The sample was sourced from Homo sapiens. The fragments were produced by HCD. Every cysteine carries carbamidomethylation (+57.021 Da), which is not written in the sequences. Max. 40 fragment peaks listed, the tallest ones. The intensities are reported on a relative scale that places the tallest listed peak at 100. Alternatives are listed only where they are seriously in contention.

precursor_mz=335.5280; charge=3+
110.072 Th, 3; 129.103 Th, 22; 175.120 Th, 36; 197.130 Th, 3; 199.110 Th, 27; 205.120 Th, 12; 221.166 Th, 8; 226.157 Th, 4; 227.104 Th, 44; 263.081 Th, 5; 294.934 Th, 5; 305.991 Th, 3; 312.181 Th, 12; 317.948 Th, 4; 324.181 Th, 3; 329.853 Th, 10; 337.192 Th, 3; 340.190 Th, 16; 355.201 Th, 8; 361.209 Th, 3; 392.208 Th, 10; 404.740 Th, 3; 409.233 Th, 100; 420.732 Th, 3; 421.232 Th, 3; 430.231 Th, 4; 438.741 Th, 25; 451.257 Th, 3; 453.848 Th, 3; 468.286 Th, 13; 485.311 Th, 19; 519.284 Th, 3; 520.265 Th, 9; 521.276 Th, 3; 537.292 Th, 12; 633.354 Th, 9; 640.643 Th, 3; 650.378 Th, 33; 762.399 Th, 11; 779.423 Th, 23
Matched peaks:
110.07 imm(H)
175.12 y1
199.11 internal-PE-CO
205.12 y3++
226.16 b2
227.10 internal-PE
312.18 y2
329.85 p-NH3+++
337.19 b3-H2O
340.19 internal-PEL
355.20 b3
392.21 y3-NH3
409.23 y3
430.23 y7-NH3++
438.74 y7++
451.26 b4-NH3
468.29 b4
519.28 y4-H2O
520.27 y4-NH3
537.29 y4
633.35 y5-NH3
650.38 y5
762.40 y6-NH3
779.42 y6
Rank 1: KPELQPHR - 99%
Molecular formula: C44H73N15O12; Calculated monoisotopic mass: 1003.5563 Da; Error: +5.8 ppm; Backbone bonds with an ion: 7 of 7; From protein: Protein KRBA1 (KRBA1, A5PL33); Position in protein: 422-429; Order not shown by the fragments: none